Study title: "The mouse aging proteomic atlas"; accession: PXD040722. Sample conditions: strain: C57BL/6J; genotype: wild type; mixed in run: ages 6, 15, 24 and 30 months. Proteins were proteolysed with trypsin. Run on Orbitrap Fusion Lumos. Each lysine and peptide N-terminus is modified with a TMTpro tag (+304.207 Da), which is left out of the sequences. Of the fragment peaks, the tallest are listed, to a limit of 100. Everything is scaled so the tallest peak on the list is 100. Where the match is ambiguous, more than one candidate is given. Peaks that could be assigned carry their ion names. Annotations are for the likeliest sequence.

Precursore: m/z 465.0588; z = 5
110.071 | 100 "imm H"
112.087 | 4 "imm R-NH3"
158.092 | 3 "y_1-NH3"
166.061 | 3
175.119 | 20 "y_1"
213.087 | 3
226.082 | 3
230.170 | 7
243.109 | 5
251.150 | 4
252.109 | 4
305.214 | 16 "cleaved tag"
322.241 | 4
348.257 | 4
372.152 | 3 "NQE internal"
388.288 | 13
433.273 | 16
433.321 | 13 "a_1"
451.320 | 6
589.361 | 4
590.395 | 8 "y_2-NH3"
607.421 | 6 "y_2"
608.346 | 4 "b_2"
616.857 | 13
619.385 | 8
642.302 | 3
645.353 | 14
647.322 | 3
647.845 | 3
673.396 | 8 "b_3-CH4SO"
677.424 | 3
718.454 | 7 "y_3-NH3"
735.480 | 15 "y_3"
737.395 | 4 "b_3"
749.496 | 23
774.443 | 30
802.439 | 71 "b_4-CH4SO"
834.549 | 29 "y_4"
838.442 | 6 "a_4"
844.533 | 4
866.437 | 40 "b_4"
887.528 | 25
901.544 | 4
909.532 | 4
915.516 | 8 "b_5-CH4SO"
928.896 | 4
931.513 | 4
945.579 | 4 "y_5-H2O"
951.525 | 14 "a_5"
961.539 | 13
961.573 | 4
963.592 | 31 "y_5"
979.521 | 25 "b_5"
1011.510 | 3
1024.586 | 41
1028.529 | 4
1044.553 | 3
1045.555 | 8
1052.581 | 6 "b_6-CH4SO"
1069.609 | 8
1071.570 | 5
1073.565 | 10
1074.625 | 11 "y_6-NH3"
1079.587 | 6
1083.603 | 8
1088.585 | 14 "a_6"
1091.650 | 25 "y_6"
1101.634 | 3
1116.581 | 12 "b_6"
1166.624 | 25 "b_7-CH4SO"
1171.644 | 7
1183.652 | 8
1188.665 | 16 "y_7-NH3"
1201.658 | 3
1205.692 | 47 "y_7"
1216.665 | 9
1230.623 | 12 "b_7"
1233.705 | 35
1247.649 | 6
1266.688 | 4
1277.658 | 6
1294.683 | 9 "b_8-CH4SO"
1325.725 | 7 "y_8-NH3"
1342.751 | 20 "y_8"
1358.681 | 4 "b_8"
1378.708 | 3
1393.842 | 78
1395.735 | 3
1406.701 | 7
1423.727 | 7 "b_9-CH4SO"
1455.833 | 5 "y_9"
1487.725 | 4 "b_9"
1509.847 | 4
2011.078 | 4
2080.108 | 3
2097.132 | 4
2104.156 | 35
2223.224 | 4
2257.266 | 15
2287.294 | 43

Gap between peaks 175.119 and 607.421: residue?
The peaks are 432.302 apart, matching lysine (K) with a TMTpro tag with residue mass 432.302.

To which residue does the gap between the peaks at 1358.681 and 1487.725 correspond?
The two peaks differ by 129.044; this matches glutamate (E), residue mass 129.043.

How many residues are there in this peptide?
It contains 13 residues.

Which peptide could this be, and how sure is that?
RM(+15.99)EELHNQEVQKR
Conf.: very high

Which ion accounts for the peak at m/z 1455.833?
m/z 1455.833 is assigned as y_9, that is, the last 9 residues (LHNQEVQKR), charge 1+.